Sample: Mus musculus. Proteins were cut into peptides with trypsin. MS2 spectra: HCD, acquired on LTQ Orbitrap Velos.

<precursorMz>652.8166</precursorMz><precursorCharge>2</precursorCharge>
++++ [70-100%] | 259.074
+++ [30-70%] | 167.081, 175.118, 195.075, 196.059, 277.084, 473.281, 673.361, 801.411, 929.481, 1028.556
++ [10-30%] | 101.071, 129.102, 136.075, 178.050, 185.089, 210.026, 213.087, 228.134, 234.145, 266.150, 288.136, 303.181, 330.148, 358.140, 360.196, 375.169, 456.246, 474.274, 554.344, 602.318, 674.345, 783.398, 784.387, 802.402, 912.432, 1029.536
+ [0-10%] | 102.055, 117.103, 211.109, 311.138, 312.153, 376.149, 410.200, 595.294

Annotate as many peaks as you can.
y1	175.118
y2	303.181
y3	360.196
y4	473.281
y5	602.318
y6	673.361
y7	801.411
y8	929.481
y9	1028.556
b2	277.084
b3	376.149
y7-H2O	783.398
y7-NH3	784.387
y8-H2O^2	456.246
b2-CH4SO	213.087
b2-H2O	259.074
b3-CH4SO	312.153
b3-H2O	358.140
a1	102.055
int VQ	228.134
int M(+15.99)VQ	375.169
immonium Q	101.071

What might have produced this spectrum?
EM(+15.99)VQQAELGQR (confident)